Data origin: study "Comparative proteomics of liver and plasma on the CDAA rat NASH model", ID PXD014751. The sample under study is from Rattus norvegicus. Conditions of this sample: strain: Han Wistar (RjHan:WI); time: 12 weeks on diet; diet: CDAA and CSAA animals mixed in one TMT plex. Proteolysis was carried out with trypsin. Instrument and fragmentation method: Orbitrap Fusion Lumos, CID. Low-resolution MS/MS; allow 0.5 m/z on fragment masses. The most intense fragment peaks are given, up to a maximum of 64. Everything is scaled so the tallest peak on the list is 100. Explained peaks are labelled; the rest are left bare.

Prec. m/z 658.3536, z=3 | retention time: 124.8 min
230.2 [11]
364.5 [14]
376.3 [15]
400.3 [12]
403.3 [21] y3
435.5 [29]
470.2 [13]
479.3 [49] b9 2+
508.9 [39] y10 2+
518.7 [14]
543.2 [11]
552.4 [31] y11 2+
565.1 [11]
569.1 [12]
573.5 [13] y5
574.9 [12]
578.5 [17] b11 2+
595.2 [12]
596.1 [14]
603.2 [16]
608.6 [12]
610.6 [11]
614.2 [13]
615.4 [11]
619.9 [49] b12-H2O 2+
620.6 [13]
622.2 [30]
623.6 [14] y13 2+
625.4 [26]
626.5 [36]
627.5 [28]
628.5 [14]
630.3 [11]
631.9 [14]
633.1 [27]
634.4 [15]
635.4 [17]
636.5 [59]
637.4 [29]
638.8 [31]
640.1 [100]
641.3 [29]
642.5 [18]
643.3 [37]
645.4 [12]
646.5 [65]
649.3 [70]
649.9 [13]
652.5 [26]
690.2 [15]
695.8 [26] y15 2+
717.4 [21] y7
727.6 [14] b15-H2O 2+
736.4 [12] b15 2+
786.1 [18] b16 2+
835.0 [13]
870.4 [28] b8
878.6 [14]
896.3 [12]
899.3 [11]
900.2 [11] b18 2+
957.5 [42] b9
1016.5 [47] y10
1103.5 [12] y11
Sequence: [TMT6plex]-LPSGSGAASPTTGSAVDIR
Certainty: 90%
Could also be: nothing close
Modified residues: a TMT 6/10/11-plex tag on the N-terminus
Chemical formula: C80[13C]4H142N23[15N]O30
Calculated mass: 1972.0428 Da
Protein match: AHNAK nucleoprotein (Ahnak, A0ABK0LFP9)
Protein positions: 244-262
Organism: Rattus norvegicus
Neutral mass: 1972.039 Da